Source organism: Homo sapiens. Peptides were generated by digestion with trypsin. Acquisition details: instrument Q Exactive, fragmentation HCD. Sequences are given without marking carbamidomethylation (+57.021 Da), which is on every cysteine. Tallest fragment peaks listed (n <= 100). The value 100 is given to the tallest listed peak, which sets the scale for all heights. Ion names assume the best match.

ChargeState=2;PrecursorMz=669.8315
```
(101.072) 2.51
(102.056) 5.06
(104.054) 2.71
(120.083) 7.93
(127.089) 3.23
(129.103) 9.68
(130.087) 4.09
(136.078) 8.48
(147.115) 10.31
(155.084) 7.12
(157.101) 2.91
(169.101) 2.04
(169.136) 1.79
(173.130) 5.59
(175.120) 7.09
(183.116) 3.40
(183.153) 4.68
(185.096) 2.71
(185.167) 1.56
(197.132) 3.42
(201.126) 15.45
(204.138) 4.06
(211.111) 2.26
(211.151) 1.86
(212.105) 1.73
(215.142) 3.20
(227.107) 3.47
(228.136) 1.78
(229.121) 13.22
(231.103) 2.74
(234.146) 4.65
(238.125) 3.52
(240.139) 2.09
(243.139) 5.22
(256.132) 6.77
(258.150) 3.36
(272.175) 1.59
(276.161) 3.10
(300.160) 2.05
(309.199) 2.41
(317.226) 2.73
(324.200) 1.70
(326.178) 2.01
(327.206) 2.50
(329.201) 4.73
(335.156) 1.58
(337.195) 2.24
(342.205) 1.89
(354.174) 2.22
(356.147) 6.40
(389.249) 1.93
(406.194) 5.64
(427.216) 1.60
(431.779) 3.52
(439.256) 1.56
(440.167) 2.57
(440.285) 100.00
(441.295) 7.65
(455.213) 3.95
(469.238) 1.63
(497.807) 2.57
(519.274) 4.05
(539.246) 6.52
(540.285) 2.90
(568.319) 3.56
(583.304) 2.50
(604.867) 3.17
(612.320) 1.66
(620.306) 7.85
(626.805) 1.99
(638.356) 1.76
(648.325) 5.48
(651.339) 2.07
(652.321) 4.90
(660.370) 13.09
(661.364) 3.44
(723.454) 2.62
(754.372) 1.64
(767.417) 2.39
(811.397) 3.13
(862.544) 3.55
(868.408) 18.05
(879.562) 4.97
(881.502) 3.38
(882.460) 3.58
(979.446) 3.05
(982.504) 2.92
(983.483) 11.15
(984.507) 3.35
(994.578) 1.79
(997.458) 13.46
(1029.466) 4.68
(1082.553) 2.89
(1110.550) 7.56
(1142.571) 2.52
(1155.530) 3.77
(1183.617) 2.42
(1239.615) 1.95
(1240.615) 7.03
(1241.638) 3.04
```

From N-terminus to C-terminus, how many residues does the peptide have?
11 residues in total.

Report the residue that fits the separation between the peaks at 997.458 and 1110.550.
Difference 113.092, in line with leucine or isoleucine (L/I) (residue mass 113.084).

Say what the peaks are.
{"175.120": "y1+ +R", "335.156": "y2+ +C", "406.194": "y3+ +A", "519.274": "y4+ +I", "648.325": "y5+ +E", "811.397": "y6+ +Y", "868.408": "y7+ +G", "997.458": "y8+ +E", "1110.550": "y9+ +I", "229.121": "b2+ +EV", "342.205": "b3+ +I", "979.446": "y8-H2O+", "211.111": "b2-H2O+", "324.200": "b3-H2O+", "102.056": "a1+", "201.126": "a2+", "136.078": "imm Y"}

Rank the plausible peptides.
EVIEGYEIACR [confident, 99%]